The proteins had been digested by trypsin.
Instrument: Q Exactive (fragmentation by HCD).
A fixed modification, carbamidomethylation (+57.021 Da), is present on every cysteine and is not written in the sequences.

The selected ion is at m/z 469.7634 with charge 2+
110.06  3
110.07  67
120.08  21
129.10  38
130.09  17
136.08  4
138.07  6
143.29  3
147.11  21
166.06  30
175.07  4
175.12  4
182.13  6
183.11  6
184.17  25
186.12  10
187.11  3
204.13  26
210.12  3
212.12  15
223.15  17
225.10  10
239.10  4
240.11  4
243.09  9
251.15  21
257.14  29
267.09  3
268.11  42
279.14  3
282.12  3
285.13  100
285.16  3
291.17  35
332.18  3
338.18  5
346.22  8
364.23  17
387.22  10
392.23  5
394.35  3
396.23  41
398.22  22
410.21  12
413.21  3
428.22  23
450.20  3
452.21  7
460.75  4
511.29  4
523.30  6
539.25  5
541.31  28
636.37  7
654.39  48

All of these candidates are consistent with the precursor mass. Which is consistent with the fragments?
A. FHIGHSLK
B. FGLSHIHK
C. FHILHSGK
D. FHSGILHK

FHILHSGK, option C. b and y ions that find a matching peak: 6 for A, 2 for B, 10 for C and 4 for D.

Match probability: 99%
Ion assignments: b2 at 285.13, immonium H at 110.07, y6 at 654.39, y7++ at 396.23, y1-H2O at 129.10, y3 at 291.17, a2 at 257.14, y5 at 541.31, y2 at 204.13, y4 at 428.22, b3 at 398.22, immonium F at 120.08, int. HI at 251.15, y1 at 147.11, int. HI-CO at 223.15, int. HIL at 364.23, y1-NH3 at 130.09, y4-H2O at 410.21, y7-H2O++ at 387.22, y2-H2O at 186.12, int. HS at 225.10, y6-H2O at 636.37, y5-H2O at 523.30, int. LHS at 338.18, precursor-H2O++ at 460.75, b4 at 511.29, int. HSG at 282.12, y2-NH3 at 187.11